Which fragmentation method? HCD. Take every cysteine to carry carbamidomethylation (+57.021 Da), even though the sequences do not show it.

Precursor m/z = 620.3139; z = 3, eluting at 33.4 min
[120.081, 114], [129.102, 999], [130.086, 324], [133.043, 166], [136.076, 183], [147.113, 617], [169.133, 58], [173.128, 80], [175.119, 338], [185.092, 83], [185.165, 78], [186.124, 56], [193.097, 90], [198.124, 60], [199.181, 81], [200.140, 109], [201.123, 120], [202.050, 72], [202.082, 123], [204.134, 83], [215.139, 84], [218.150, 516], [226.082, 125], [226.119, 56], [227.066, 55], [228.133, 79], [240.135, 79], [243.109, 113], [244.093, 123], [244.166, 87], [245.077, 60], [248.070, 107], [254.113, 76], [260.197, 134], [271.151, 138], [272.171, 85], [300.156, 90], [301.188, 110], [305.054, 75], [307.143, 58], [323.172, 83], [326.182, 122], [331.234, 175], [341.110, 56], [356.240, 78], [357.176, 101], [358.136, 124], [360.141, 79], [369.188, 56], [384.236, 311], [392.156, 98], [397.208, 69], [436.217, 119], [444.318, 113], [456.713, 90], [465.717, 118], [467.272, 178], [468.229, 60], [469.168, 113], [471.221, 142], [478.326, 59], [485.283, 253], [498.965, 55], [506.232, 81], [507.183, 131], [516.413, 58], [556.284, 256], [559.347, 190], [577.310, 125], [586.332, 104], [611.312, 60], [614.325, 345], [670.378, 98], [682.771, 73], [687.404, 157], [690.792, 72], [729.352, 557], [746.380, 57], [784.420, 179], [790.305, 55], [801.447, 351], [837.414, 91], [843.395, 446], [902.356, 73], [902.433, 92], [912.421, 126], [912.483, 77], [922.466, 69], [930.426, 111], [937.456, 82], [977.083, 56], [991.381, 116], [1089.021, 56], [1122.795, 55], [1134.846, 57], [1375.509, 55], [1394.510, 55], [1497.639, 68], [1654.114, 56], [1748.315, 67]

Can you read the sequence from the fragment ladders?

The precursor ion (m/z 620.3139, charge 3+) has a neutral mass of 1857.920 Da.

y ladder, read from the C-terminal end, beginning with water plus a proton (19.018):
y1 147.113: +128.095 = K
y2 218.150: +71.037 = A
y3 331.234: +113.084 = L/I
y4 444.318: +113.084 = L/I
y5 559.347: +115.029 = D
y6 687.404: +128.057 = Q
y7 801.447: +114.043 = N
MH+ exceeds the last y ion by 1057.48, corresponding to residues left unassigned

b series, reading in from the N-terminus, initial value a proton (1.007):
b2 271.151: +270.144 = a gap that may be N + R (this step gives no order)
b3 384.236: +113.085 = L/I
b4 485.283: +101.047 = T
b5 614.325: +129.042 = E
b6 729.352: +115.027 = D
b7 843.395: +114.043 = N
b8 930.426: +87.031 = S

From b 930.426, y 801.447 and the neutral mass: 128.06 = Q

Combined: <gap 270.144>LTEDNSQNQDLLAK. These steps give only the mass of each gap. Leu and Ile weigh the same, so both are written L.

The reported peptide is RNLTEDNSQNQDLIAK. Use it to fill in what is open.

RN accounts for the 270.144 gap (calc. 270.144).
The peptide's calculated mass is 1857.918 Da.

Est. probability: 0.99
Identified fragments:
129.102 y(1)-H2O
130.086 y(1)-NH3
147.113 y(1)
200.140 y(2)-H2O
201.123 y(2)-NH3
202.082 int. NS
215.139 int. LT
218.150 y(2)
227.066 int. ED-H2O
228.133 int. NL
243.109 int. QN
244.093 int. QD
245.077 int. ED
271.151 b(2)
331.234 y(3)
356.240 a(3)
357.176 int. QDL
358.136 int. NQD
384.236 b(3)
444.318 y(4)
456.713 b(8)-H2O²⁺
465.717 b(8)²⁺
467.272 b(4)-H2O
471.221 int. NQDL
485.283 b(4)
559.347 y(5)
586.332 a(5)
614.325 b(5)
670.378 y(6)-NH3
687.404 y(6)
729.352 b(6)
784.420 y(7)-NH3
801.447 y(7)
843.395 b(7)
902.433 a(8)
912.421 b(8)-H2O
912.483 y(8)-NH3
930.426 b(8)